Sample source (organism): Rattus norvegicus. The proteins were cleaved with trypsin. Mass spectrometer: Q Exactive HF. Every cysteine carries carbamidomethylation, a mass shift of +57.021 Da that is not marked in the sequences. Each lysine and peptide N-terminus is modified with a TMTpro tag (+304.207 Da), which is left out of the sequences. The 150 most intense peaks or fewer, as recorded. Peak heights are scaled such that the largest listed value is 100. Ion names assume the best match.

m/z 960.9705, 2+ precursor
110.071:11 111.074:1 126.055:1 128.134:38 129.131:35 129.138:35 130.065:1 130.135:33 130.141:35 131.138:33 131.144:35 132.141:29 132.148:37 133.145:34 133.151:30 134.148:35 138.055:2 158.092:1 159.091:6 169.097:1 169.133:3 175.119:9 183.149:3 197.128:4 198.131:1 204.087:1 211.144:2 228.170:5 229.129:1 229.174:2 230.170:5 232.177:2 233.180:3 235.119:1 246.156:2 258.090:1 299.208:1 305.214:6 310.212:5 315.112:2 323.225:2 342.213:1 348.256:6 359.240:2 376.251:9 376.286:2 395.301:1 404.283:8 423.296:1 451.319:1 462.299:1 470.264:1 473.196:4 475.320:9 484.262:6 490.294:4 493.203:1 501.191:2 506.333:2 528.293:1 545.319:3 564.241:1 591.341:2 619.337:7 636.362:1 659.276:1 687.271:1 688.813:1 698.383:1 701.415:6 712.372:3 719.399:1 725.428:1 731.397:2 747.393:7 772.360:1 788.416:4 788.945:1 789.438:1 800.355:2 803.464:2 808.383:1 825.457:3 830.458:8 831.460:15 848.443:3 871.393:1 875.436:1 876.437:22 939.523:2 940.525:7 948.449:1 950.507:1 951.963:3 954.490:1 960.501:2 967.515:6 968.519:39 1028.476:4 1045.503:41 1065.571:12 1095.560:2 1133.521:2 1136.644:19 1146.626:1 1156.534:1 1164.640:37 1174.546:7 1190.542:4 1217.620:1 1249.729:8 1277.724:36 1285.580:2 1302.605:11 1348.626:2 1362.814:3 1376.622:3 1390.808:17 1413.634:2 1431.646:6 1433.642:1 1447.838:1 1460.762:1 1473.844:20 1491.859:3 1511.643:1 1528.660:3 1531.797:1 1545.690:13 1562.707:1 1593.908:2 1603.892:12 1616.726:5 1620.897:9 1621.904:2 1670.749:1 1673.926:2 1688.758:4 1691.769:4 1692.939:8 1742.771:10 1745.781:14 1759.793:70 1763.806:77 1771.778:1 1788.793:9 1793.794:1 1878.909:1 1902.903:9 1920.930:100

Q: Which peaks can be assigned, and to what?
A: 175.119 y1 +R | 246.156 y2 +A | 359.240 y3 +L | 545.319 y4 +W | 731.397 y5 +W | 788.416 y6 +G | 948.449 y7 +C | 1045.503 y8 +P | 1174.546 y9 +E | 1302.605 y10 +Q | 1431.646 y11 +E | 1545.690 y12 +N | 376.251 b1 +A | 490.294 b2 +N | 619.337 b3 +E | 747.393 b4 +Q | 876.437 b5 +E | 1133.521 b7 +PC | 1190.542 b8 +G | 1376.622 b9 +W | 1562.707 b10 +W | 158.092 y1-NH3 | 229.129 y2-NH3 | 342.213 y3-NH3 | 528.293 y4-NH3 | 1028.476 y8-NH3 | 1156.534 y9-H2O | 1285.580 y10-NH3 | 1413.634 y11-H2O | 1528.660 y12-NH3 | 348.256 a1 | 462.299 a2 | 591.341 a3 | 719.399 a4 | 848.443 a5 | 1348.626 a9 | 951.963 precursor-H2O++ | 1920.930 precursor | 315.112 int PCG | 501.191 int NEQE | 687.271 int PCGWW | 800.355 int PCGWWL | 159.091 imm. W | 305.214 intact tag | 128.134 reporter ion | 129.131 reporter ion | 129.138 reporter ion | 130.135 reporter ion | 130.141 reporter ion | 131.138 reporter ion | 131.144 reporter ion | 132.141 reporter ion | 132.148 reporter ion | 133.145 reporter ion | 133.151 reporter ion | 134.148 reporter ion

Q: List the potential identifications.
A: ANEQEPCGWWLAR
Confidence in the match: 0.99
Not ruled out: none

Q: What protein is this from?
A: FMR1 autosomal homolog 2 (Fxr2, A0A8J8YNR6), residues 155 to 167.

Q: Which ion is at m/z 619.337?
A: For m/z 619.337, the assignment is b3: the first 3 residues (ANE), charge 1+.